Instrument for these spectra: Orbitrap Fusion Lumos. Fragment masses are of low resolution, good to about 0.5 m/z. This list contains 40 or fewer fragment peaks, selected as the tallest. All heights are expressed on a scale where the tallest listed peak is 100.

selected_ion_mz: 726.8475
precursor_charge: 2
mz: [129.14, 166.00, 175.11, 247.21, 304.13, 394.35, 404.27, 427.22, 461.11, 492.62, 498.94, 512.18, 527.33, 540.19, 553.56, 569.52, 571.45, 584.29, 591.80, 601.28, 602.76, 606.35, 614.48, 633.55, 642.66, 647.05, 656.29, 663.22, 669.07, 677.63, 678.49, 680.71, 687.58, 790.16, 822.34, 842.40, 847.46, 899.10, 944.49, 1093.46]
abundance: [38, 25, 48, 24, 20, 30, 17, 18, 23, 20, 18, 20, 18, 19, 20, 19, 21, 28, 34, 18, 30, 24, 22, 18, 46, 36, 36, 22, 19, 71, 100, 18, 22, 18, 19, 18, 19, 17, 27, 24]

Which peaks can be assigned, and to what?
- 175.11: y1+
- 247.21: b2+
- 304.13: y2+
- 498.94: y9++
- 677.63: y12++
- 842.40: y7+
- 1093.46: y10+

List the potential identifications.
VM(ox)LPPGAQHSDER
Conf.: confident

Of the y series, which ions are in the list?
y1, y2, y7, y9, y10 and y12.

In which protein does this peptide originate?
Afadin (Afdn, Q9QZQ1), residues 300 to 312.

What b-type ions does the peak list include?
b2.

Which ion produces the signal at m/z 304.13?
mz=304.13; ion=y2+; description=the last 2 residues (ER), charge 1+